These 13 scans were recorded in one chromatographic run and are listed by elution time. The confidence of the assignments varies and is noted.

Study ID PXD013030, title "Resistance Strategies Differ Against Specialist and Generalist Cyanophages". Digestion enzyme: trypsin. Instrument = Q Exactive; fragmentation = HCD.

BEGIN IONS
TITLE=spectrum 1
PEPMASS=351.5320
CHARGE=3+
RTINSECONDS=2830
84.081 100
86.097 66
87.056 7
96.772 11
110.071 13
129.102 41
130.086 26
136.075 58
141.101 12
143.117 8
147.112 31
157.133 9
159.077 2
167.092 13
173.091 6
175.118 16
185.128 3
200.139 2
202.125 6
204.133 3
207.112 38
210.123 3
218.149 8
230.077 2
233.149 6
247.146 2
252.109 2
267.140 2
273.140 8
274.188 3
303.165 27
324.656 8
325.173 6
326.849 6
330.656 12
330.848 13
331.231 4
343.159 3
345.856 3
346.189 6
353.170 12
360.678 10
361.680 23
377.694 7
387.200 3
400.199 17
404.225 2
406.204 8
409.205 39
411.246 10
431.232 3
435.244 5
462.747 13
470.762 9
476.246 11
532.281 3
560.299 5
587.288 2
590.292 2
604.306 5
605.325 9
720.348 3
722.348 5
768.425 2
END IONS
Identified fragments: 84.081 imm(K-NH3); 86.097 imm(L/I); 87.056 imm(N); 110.071 imm(H); 129.102 y1-H2O; 130.086 y1-NH3; 141.101 b3-H2O 2+; 147.112 y1; 200.139 y2-H2O; 218.149 y2; 247.146 b4 2+; 331.231 y3; 343.159 NDL internal; 345.856 prec-NH3 3+; 353.170 b6-NH3 2+; 361.680 b6 2+; 377.694 y6 2+; 406.204 y7 2+; 462.747 y8 2+; 560.299 y5; 722.348 b6
Best match: KLGH[Carbamidomethyl]NDLAK
Confidence: 75%
Lower-ranked matches: something unlisted (confidence 25%)

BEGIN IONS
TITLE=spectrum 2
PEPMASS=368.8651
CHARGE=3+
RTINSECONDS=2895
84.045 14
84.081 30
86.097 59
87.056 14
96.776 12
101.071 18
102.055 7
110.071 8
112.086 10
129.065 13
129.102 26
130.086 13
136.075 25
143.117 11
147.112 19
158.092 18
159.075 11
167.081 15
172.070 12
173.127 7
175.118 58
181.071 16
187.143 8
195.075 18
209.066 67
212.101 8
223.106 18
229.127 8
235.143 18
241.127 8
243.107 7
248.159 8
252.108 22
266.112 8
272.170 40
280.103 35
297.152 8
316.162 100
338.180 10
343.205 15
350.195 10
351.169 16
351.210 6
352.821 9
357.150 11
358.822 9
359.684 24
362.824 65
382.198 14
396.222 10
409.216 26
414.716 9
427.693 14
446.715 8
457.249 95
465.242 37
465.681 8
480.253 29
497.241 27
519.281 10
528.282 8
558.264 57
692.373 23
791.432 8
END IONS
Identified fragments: 84.081 imm(K-NH3); 87.056 imm(N); 101.071 a2; 129.065 b2; 129.102 y1-H2O; 130.086 y1-NH3; 147.112 y1; 243.107 b3; 248.159 y2; 338.180 y5-NH3 2+; 396.222 y6 2+; 480.253 y8-NH3 2+; 692.373 y5; 791.432 y6
Best match: AGNAVC[Carbamidomethyl]K[Carbamidomethyl]VTK
Confidence: 40%
Lower-ranked matches: something unlisted (confidence 60%)

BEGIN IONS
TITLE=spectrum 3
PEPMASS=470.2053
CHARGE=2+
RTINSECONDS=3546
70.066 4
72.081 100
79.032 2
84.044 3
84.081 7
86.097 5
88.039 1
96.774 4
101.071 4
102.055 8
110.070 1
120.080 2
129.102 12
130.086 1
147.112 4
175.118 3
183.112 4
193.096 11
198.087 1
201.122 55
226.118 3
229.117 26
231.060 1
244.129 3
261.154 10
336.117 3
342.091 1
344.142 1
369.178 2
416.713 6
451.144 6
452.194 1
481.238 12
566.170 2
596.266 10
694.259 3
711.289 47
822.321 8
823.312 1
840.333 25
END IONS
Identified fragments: 72.081 imm(V); 84.044 imm(E-H2O); 84.081 imm(K-NH3); 88.039 imm(D); 102.055 imm(E); 129.102 y1-H2O; 130.086 y1-NH3; 147.112 y1; 201.122 a2; 229.117 b2; 244.129 y2-NH3; 261.154 y2; 336.117 D[Carbamidomethyl]Y internal; 344.142 b3; 451.144 DD[Carbamidomethyl]Y internal; 596.266 y4; 694.259 y5-NH3; 711.289 y5; 822.321 y6-H2O; 823.312 y6-NH3; 840.333 y6
Best match: VEDD[Carbamidomethyl]YNK
Confidence: 35%
Lower-ranked matches: something unlisted (confidence 65%)

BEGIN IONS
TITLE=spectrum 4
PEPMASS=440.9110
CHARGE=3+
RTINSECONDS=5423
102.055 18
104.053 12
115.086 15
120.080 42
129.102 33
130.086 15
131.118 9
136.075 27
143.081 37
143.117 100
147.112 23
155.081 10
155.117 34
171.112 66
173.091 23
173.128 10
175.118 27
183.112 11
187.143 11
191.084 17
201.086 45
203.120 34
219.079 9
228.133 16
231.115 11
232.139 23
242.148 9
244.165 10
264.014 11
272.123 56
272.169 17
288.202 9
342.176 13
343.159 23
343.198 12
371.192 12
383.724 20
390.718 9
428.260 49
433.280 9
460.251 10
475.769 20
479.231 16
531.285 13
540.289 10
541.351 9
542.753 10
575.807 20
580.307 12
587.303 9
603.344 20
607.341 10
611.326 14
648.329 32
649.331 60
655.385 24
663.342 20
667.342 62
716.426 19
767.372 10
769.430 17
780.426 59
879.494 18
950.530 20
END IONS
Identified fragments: 102.055 imm(E); 104.053 imm(M); 129.102 y1-H2O; 130.086 y1-NH3; 143.117 a2; 147.112 y1; 171.112 b2; 242.148 b3; 272.123 AAE internal; 343.159 AAEA internal; 343.198 a4; 371.192 b4; 390.718 y6 2+; 433.280 y3; 475.769 y8 2+; 531.285 y9-H2O 2+; 540.289 y9 2+; 575.807 y10 2+; 580.307 y4; 603.344 y5-CH4SO; 611.326 y11 2+; 649.331 y5-H2O; 667.342 y5; 716.426 y6-CH4SO; 780.426 y6; 879.494 y7; 950.530 y8
Best match: VAAEAVLSM[Oxidation]TK[Carbamidomethyl]K
Confidence: 75%
Lower-ranked matches: something unlisted (confidence 25%)

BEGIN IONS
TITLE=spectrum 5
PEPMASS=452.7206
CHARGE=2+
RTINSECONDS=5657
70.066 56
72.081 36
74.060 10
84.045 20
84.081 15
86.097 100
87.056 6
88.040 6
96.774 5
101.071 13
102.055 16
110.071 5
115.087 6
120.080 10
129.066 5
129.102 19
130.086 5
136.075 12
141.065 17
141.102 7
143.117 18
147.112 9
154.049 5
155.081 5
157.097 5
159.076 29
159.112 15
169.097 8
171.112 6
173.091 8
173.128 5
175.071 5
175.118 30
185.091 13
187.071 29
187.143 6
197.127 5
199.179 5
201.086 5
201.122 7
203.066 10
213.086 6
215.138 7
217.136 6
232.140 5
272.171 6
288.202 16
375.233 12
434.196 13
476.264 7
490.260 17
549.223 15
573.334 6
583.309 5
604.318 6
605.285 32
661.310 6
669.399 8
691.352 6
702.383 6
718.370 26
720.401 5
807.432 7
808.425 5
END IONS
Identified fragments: 70.066 imm(P); 84.045 imm(Q-NH3); 86.097 imm(L/I); 88.040 a1; 101.071 imm(Q); 175.118 y1; 185.091 a2; 213.086 b2; 232.140 y2; 476.264 y4; 604.318 y5; 691.352 y6
Best match: DPSQLMGR via the M+1 peak
Confidence: 75%
Lower-ranked matches: something unlisted (confidence 25%)

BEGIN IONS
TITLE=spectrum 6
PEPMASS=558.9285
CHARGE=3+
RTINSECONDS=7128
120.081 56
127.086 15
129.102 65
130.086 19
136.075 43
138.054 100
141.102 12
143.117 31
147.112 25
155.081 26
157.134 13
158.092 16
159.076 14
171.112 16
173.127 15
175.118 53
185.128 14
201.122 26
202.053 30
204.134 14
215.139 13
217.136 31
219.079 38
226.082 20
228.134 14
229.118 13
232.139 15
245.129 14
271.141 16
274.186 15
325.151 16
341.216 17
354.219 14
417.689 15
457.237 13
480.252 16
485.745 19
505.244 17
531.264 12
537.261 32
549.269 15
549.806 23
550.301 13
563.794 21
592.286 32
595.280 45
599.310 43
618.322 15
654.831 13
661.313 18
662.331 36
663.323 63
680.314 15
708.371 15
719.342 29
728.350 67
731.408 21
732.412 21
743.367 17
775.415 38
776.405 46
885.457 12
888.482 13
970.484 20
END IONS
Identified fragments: 155.081 b2-CH4SO; 158.092 y1-NH3; 175.118 y1; 219.079 b2; 228.134 AGV internal; 232.139 y2; 457.237 y8 2+; 485.745 y9 2+; 537.261 prec-CH4SO 3+; 563.794 y11 2+; 592.286 y5; 599.310 y12 2+; 654.831 y13-H2O 2+; 663.323 y6; 719.342 y14-H2O 2+; 728.350 y14 2+; 776.405 y7; 970.484 y9
Best match: AM[Oxidation]EEAGVGHLASLC[Carbamidomethyl]GR via the M+1 peak
Confidence: 99%
Matched intensity: 35% | Residues whose order the peaks leave open: A1-M2, G6-V7, S12-C14

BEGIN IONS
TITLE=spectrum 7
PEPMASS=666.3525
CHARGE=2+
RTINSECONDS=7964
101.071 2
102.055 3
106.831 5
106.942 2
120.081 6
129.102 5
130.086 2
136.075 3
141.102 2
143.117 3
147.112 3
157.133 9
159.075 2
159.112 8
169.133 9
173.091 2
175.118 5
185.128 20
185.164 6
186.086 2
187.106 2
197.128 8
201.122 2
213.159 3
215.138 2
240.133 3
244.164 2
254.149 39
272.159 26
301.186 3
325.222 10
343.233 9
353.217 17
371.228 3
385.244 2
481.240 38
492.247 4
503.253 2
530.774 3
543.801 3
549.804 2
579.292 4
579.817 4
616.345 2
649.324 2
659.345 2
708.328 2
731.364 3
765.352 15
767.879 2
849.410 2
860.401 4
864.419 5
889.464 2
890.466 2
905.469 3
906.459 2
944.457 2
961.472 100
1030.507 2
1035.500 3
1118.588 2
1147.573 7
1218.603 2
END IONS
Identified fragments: 102.055 imm(E); 157.133 a2; 159.075 AS internal; 159.112 SV-CO internal; 169.133 VP-CO internal; 175.118 y1; 185.128 b2; 187.106 SV internal; 197.128 VP internal; 244.164 a3; 254.149 b3-H2O; 272.159 b3; 343.233 a4; 353.217 b4-H2O; 371.228 b4; 481.240 y9 2+; 530.774 y10 2+; 579.292 y5; 708.328 y6; 765.352 y7; 864.419 y8; 961.472 y9; 1147.573 y11; 1218.603 y12
Best match: IASVPVGEAM[Dioxidation]LGR
Confidence: 85%
Lower-ranked matches: something unlisted (confidence 15%)
Matched intensity: 74% | Residues whose order the peaks leave open: A9-G12

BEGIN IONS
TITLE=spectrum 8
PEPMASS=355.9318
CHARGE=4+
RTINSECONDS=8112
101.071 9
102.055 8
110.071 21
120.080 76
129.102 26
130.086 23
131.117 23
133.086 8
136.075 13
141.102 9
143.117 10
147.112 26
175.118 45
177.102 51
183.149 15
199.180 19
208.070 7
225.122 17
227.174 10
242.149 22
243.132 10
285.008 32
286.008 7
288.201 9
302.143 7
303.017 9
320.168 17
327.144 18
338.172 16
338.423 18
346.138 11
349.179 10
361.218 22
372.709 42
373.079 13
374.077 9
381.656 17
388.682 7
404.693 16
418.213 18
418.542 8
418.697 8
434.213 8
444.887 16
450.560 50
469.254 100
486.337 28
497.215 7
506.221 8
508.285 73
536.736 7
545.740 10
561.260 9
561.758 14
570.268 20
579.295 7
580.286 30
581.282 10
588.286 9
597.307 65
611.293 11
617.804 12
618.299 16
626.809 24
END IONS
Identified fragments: none made
Best match: none found

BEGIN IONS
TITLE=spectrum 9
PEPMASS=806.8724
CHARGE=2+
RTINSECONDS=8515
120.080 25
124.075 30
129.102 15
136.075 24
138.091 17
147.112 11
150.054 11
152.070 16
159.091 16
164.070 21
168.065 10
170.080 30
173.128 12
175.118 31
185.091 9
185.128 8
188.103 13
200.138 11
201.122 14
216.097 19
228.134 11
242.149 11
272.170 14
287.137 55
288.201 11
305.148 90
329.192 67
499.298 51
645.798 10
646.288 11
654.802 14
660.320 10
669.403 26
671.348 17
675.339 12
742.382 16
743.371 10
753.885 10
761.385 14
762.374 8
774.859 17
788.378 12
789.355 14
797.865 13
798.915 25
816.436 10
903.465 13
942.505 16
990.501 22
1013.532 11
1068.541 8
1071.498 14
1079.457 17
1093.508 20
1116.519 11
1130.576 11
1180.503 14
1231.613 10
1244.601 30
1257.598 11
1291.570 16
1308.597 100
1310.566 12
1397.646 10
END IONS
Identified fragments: 120.080 imm(F); 175.118 y1; 200.138 a2; 228.134 b2; 287.137 y2-NH3; 742.382 y6-H2O; 743.371 y6-NH3; 797.865 prec-NH3 2+; 1079.457 y9; 1116.519 y10-CH4SO; 1180.503 y10; 1291.570 b12-NH3; 1308.597 b12; 1310.566 y11-NH3
Best match: INGFTGDM[Oxidation]DELVER via the M+1 peak
Confidence: 45%
Lower-ranked matches: something unlisted (confidence 55%)

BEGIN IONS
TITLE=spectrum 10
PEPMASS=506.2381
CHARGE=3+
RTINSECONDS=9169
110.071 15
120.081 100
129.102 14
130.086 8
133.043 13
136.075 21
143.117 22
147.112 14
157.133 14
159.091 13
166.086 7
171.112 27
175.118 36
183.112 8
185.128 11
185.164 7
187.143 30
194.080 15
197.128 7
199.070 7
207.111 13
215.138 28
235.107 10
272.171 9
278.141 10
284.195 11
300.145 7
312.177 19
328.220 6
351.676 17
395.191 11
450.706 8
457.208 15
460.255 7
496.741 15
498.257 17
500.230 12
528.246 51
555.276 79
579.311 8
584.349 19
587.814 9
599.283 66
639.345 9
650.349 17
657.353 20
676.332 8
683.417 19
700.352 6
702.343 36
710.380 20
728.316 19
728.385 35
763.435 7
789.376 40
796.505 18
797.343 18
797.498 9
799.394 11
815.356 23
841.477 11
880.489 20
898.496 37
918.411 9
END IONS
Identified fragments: 110.071 imm(H); 120.081 imm(F); 159.091 imm(W); 175.118 y1; 183.112 b2-CH4SO; 207.111 SF-CO internal; 235.107 SF internal; 278.141 y4 2+; 312.177 y2; 351.676 y5 2+; 395.191 y6 2+; 450.706 y7-H2O 2+; 457.208 b4; 498.257 y3; 500.230 prec-H2O 3+; 528.246 b5; 555.276 y4; 599.283 b6; 676.332 y12-H2O 2+; 702.343 y5; 789.376 y6; 797.343 b8-H2O; 815.356 b8; 918.411 y7
Best match: M[Oxidation]VVE[Dehydrated]AAESFGWHR
Confidence: 80%
Lower-ranked matches: M[Oxidation]VVEAAE[Dehydrated]SFGWHR (confidence 5%); something unlisted (confidence 15%)

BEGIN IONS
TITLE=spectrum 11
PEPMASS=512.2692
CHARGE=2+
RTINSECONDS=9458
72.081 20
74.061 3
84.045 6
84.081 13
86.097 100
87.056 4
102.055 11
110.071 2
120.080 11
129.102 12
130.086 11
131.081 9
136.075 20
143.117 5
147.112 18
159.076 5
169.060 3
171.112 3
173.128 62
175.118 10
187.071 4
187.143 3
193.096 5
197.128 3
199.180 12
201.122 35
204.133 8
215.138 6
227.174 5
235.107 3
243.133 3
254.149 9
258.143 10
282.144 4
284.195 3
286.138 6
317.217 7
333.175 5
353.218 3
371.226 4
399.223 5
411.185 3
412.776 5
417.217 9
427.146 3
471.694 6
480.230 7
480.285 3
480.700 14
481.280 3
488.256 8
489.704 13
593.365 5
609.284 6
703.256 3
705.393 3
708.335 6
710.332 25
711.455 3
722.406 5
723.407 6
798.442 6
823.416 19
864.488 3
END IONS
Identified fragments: 74.061 imm(T); 84.045 imm(E-H2O); 84.081 imm(K-NH3); 86.097 imm(L/I); 102.055 imm(E); 120.080 imm(F); 129.102 y1-H2O; 130.086 y1-NH3; 147.112 y1; 173.128 a2; 187.143 IT-CO internal; 197.128 IT-H2O internal; 199.180 LI-CO internal; 201.122 b2; 215.138 IT internal; 227.174 LI internal; 333.175 y2; 609.284 y4; 710.332 y5; 823.416 y6
Best match: SLITEFE[Carbamidomethyl]K
Confidence: 45%
Lower-ranked matches: SLITE[Carbamidomethyl]FEK (confidence 25%); something unlisted (confidence 30%)

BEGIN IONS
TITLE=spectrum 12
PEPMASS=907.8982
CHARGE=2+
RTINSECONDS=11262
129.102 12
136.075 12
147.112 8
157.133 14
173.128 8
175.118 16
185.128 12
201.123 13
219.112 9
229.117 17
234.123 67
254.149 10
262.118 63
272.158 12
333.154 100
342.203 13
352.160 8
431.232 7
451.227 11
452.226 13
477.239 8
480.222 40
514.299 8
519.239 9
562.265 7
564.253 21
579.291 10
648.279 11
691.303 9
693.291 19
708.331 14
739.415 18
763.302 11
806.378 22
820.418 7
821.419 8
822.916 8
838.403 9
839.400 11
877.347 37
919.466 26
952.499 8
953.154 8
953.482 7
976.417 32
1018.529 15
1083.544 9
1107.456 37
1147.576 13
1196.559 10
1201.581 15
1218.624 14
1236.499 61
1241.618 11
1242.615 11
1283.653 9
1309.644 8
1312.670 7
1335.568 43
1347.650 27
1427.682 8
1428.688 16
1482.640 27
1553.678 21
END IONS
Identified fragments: 129.102 y1-H2O; 147.112 y1; 201.123 VE-CO internal; 219.112 FA internal; 229.117 VE internal; 234.123 a2; 262.118 b2; 333.154 b3; 452.226 a4; 480.222 b4; 519.239 y4; 579.291 b5; 648.279 y5; 708.331 b6; 763.302 y6; 877.347 y7; 976.417 y8; 1107.456 y9; 1236.499 y10; 1335.568 y11; 1482.640 y12; 1553.678 y13
Best match: [Carbamidomethyl]-GFAFVEMVNDEDEQK
Confidence: 60%
Lower-ranked matches: something unlisted (confidence 40%)

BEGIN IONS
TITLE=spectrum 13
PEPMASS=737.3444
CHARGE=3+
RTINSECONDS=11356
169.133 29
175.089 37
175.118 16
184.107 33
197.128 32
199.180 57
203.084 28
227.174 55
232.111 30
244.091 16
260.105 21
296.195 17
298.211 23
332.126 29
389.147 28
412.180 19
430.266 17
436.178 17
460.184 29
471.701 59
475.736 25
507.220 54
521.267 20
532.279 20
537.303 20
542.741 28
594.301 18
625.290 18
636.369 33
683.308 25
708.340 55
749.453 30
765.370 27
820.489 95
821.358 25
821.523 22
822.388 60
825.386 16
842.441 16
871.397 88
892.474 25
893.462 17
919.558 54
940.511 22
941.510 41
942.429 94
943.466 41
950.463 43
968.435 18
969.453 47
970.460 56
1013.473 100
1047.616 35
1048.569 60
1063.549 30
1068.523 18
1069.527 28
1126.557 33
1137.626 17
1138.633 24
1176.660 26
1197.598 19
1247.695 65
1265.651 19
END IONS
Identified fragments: 175.118 y1; 232.111 a2; 244.091 AGD internal; 260.105 b2; 332.126 MEA internal; 389.147 b3; 412.180 PAAGD internal; 460.184 b4; 594.301 y5; 708.340 y6; 871.397 y7; 942.429 y8; 1013.473 y9; 1126.557 y10; 1197.598 y11
Best match: [Carbamidomethyl]-AMEAPAAGDAAALAAYNNTFGR
Confidence: 25%
Lower-ranked matches: AME[Carbamidomethyl]APAAGDAAALAAYNNTFGR (confidence 25%); AM[Carbamidomethyl]EAPAAGDAAALAAYNNTFGR (confidence 15%); something unlisted (confidence 35%)